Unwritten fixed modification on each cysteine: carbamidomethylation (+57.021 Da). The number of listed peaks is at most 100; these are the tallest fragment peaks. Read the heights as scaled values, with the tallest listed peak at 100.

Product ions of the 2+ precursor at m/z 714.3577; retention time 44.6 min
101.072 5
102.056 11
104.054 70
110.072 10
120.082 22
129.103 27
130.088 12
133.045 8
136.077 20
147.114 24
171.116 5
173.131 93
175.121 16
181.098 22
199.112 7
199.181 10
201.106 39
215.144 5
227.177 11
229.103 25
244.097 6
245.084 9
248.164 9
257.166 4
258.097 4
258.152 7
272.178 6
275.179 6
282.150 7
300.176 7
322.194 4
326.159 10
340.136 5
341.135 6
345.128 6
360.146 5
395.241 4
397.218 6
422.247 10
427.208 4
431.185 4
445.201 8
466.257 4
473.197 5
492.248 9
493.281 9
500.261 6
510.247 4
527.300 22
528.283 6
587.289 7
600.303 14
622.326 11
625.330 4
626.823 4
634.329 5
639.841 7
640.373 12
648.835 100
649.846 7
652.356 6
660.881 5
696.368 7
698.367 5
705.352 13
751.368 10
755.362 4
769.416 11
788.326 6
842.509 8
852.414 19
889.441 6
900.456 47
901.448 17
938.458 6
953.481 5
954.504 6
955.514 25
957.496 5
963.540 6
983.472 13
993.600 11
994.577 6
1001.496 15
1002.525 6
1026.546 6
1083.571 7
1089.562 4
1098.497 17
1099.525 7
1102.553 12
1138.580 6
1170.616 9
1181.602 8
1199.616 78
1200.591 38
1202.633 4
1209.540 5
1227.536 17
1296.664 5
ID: MPPTTPSSSFFTK
Certainty: 0.99
Chemical formula: C65H98N14O20S | Calculated mass: 1426.6803 Da | Mass error: +14.4 ppm | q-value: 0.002 | Protein: Gamma-interferon-inducible protein 16 (IFI16, Q16666) | Protein's organism: Homo sapiens | Specificity: one end was not made by the enzyme
Fragment ions: 104.054 -> imm(M), 120.082 -> imm(F), 129.103 -> y(1)-H2O, 130.088 -> y(1)-NH3, 147.114 -> y(1), 171.116 -> internal PT-CO, 181.098 -> internal PT-H2O, 199.112 -> internal PT, 201.106 -> a(2), 229.103 -> b(2), 248.164 -> y(2), 326.159 -> b(3), 427.208 -> b(4), 492.248 -> y(9)-H2O++, 510.247 -> b(5)-H2O, 600.303 -> y(11)++, 648.835 -> y(12)++, 698.367 -> y(6)-H2O, 705.352 -> prec-H2O++, 900.456 -> y(8), 1001.496 -> y(9), 1102.553 -> y(10), 1181.602 -> y(11)-H2O, 1199.616 -> y(11), 1296.664 -> y(12)

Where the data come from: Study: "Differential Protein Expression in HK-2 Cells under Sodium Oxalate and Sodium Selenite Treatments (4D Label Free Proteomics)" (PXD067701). The sample under study is from Homo sapiens. Sample conditions: strain: HK-2; material: cells. The proteins had been digested by trypsin. Peptides were fragmented with HCD and the spectra were recorded on Q Exactive.